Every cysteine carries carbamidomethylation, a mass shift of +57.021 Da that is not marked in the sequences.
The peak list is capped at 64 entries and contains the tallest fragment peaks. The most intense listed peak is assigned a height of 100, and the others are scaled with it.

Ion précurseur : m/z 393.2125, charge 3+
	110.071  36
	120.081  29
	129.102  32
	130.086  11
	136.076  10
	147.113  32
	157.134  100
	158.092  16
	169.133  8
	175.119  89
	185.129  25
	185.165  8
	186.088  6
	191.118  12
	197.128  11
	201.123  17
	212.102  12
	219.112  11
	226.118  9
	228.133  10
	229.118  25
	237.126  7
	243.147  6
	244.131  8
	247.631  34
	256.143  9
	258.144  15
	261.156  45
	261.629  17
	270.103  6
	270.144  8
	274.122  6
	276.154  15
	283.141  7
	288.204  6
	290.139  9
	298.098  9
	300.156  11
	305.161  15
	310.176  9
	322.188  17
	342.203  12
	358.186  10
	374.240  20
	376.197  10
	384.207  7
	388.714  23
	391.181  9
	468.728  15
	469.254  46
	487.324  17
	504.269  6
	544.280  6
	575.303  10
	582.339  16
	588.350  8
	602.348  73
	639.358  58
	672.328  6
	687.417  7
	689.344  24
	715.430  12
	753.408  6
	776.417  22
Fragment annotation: 110.071 is imm. H; 120.081 is imm. F; 158.092 is y_1-NH3+; 175.119 is y_1+; 261.629 is b_4-NH3++; 270.144 is b_4++; 290.139 is b_5-NH3++; 305.161 is y_2-NH3+; 322.188 is y_2+; 384.207 is b_3-H2O+; 388.714 is y_6++; 468.728 is y_7++; 469.254 is y_3+; 582.339 is y_4+; 639.358 is y_5+; 776.417 is y_6+
Call: KLCHGLFFR
Match confidence: 99%
PTMs: only the fixed ones
Formula: C55H84N16O11S
Calculated monoisotopic mass: 1176.6226 Da
Precursor error: -5.9 ppm
Matched intensity: 35%
Bonds covered: 7 of 8
Protein: Hypoxia up-regulated protein 1 (HYOU1, A0A3Q1MJM1)
Position in protein: 850-858
Organism: Bos taurus

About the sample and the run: The sample originates from Bos taurus. Recorded for this sample: strain: Holstein; material: rumen epithelium. Proteins were digested with trypsin. The instrument was Q Exactive HF, and the fragmentation method was HCD.